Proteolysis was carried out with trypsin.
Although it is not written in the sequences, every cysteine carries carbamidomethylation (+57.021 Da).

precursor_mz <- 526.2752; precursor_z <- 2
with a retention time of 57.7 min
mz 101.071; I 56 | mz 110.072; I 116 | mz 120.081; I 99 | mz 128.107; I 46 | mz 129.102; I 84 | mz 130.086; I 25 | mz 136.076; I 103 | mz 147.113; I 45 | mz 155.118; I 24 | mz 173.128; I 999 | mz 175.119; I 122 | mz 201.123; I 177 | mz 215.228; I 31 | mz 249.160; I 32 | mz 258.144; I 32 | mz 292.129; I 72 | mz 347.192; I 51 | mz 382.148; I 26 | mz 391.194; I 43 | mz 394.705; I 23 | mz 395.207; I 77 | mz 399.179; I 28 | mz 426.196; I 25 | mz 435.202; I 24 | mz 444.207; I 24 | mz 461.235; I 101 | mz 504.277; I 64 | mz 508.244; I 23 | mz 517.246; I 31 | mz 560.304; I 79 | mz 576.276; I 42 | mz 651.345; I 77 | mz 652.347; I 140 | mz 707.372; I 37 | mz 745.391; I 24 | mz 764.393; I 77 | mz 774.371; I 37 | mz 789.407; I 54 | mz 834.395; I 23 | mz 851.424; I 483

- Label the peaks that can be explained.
  147.11	y1+
347.19	y3+
461.24	y4+
560.30	y5+
707.37	y6+
764.39	y7+
851.42	y8+
201.12	b2+
129.10	y1-H2O+
130.09	y1-NH3+
258.14	y2-H2O+
444.21	y4-NH3+
834.40	y8-NH3+
173.13	a2+
292.13	SGF internal
391.19	VSGF internal
120.08	imm(F)

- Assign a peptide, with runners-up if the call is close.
  TVSGFVNAEK
Posterior probability: 99%

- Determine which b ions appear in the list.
  b2.

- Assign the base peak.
  The ion observed at m/z 173.128 is a2+. It represents the first 2 residues (TV), charge 1+, minus CO.

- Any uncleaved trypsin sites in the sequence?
  Zero missed sites.

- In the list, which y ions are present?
  y1, y3, y4, y5, y6, y7 and y8.